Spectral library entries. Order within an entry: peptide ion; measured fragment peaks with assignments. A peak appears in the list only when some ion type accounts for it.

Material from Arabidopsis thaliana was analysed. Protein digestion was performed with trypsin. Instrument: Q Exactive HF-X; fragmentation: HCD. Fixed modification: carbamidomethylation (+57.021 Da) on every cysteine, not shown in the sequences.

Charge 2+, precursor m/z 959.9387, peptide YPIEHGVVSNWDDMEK
110.072, 12.4 = Imm-H
129.102, 100.0 = y1-H2O+
130.086, 12.4 = y1-NH3+
136.076, 85.9 = Imm-Y
147.113, 17.5 = y1+
159.091, 9.6 = Imm-W
233.128, 16.6 = a2+
258.144, 12.2 = y2-H2O+
261.123, 21.7 = b2+
276.155, 14.1 = y2+
340.187, 13.6 = int. PIE
356.197, 7.4 = b3-H2O+
407.195, 16.0 = y3+
503.252, 10.8 = b4+
522.221, 15.6 = y4+
612.314, 7.3 = a5+
640.311, 9.3 = b5+
708.814, 8.2 = y12++
796.401, 11.1 = b7+
878.416, 7.4 = y15++
895.470, 9.8 = b8+
1024.406, 14.4 = y8+
1123.478, 12.3 = y9+
1279.569, 15.1 = y11+
1416.616, 7.4 = y12+
Probability: 0.99

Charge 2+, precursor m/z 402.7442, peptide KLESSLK
101.108, 6.5 = a1+
102.055, 6.9 = Imm-E
129.102, 100.0 = y1-H2O+
130.087, 32.3 = y1-NH3+
147.113, 44.3 = y1+
225.159, 6.7 = b2-NH3+
242.186, 4.6 = b2+
260.198, 8.7 = y2+
347.228, 7.3 = y3+
394.231, 20.0 = precursor-NH3++
434.262, 17.1 = y4+
545.294, 14.7 = b5+
563.303, 28.4 = y5+
676.388, 43.7 = y6+
Probability: 0.99

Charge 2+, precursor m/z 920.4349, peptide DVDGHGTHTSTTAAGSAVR
110.072, 36.9 = Imm-H
167.093, 8.1 = int. GH-CO
175.119, 44.9 = y1+
187.108, 9.8 = a2+
195.088, 14.4 = int. GH
215.102, 5.0 = b2+
296.135, 6.8 = int. HGT
310.116, 5.5 = int. DGH
345.224, 5.7 = y3+
353.154, 5.3 = int. GHGT
432.258, 5.3 = y4+
489.279, 18.3 = y5+
496.215, 53.5 = a5+
524.210, 43.4 = b5+
553.237, 8.1 = a6+
560.317, 16.9 = y6+
581.231, 30.6 = b6+
631.351, 17.4 = y7+
649.828, 6.9 = y14-H2O++
654.284, 7.3 = a7+
658.832, 13.4 = y14++
664.269, 13.8 = b7-H2O+
682.280, 29.4 = b7+
718.355, 8.9 = y15-H2O++
727.361, 37.4 = y15++
732.406, 16.2 = y8+
746.867, 21.1 = y16-H2O++
755.871, 70.6 = y16++
774.836, 4.8 = b17-H2O++
791.346, 10.5 = a8+
801.328, 8.4 = b8-H2O+
804.383, 9.1 = y17-H2O++
813.386, 25.8 = y17++
819.337, 17.9 = b8+
833.450, 20.1 = y9+
853.915, 8.8 = y18-H2O++
862.920, 20.6 = y18++
911.428, 100.0 = precursor-H2O++
1003.518, 6.7 = y11-H2O+
1021.528, 63.2 = y11+
1140.573, 5.8 = y12-H2O+
1158.587, 58.8 = y12+
1259.634, 25.0 = y13+
1298.634, 6.0 = y14-H2O+
1316.655, 64.3 = y14+
Probability: 0.99